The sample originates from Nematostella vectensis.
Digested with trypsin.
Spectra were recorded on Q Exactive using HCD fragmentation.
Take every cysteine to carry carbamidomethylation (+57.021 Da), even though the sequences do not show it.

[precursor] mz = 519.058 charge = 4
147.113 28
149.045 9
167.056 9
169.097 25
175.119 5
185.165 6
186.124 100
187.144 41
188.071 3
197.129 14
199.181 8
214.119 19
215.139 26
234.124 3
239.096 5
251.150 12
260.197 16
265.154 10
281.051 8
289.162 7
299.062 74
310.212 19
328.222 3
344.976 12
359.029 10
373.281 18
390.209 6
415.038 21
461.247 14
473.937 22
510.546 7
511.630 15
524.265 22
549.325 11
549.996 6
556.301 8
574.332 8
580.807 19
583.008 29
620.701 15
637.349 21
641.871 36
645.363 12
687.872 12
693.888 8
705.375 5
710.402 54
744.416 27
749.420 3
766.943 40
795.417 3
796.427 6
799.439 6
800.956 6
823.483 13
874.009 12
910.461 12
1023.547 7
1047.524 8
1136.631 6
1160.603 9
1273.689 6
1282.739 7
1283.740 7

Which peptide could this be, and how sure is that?
NVITILHGELERLPDIIK, secure, 99%

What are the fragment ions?
147.113 y(1), 260.197 y(2), 373.281 y(3), 187.144 y(3)(2+), 1282.739 y(11), 641.871 y(11)(2+), 710.402 y(12)(2+), 473.937 y(12)(3+), 766.943 y(13)(2+), 511.630 y(13)(3+), 823.483 y(14)(2+), 549.325 y(14)(3+), 874.009 y(15)(2+), 583.008 y(15)(3+), 620.701 y(16)(3+), 214.119 b(2), 186.124 a(2), 197.129 int(IT-H2O), 215.139 int(IT), 251.150 int(LH), 310.212 int(ITI-H2O), 328.222 int(ITI), 1283.740 y(11)+i